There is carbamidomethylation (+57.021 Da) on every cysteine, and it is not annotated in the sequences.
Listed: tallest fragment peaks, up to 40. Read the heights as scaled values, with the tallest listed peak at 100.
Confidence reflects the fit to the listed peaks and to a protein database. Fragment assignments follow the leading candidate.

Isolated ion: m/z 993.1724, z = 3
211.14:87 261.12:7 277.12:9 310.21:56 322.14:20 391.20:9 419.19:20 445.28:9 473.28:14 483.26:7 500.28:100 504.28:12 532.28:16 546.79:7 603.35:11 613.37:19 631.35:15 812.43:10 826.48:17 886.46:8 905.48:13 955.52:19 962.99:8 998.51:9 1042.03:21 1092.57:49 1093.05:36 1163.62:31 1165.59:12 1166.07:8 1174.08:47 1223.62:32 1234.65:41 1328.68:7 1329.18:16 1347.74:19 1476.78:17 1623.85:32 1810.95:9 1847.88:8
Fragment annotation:
* 500.28 = y4
* 613.37 = y5
* 826.48 = y7
* 955.52 = y8
* 546.79 = y9^2+
* 1163.62 = y10
* 1234.65 = y11
* 1347.74 = y12
* 1476.78 = y13
* 1623.85 = y14
* 812.43 = y14^2+
* 905.48 = y16^2+
* 962.99 = y17^2+
* 998.51 = y18^2+
* 1042.03 = y19^2+
* 1174.08 = y21^2+
* 1223.62 = y22^2+
* 1328.68 = y24^2+
* 322.14 = b3
* 419.19 = b4
* 532.28 = b5
* 631.35 = b6
* 483.26 = y4-17
* 391.20 = a4
* 504.28 = a5
* 603.35 = a6
* 211.14 = internal-PI
* 261.12 = internal-YP
* 277.12 = internal-FQ[+0.9840]
* 310.21 = internal-PIV
* 473.28 = internal-YPIV
* 1329.18 = y24^2+ M+1
Possible identities:
- TGYPIVYTSADSVFQ[+0.9840]IAAHENVIPVER	secure
Elemental formula: C135H205N33O43
Precursor mass error: +2.8 ppm
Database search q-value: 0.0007
From protein: Phosphopentomutase (deoB, A3DD83)
Neutral mass: 2976.495 Da
Residues whose order the peaks leave open: T1-Y3, Y7-T8, S12-V13, N21-V22, P24-R27

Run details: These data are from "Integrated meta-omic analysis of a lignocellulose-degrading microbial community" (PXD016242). Conditions of this sample: organism: SEM1b microbial consortium (Ruminiclostridium thermocellum, Coprothermobacter proteolyticus, Methanothermobacter thermautotrophicus and others); material: cells from culture; medium: spruce cellulose medium; time: 23 h. Cleavage enzyme: trypsin. Mass spectrometer: Q Exactive. Fragmentation method: HCD.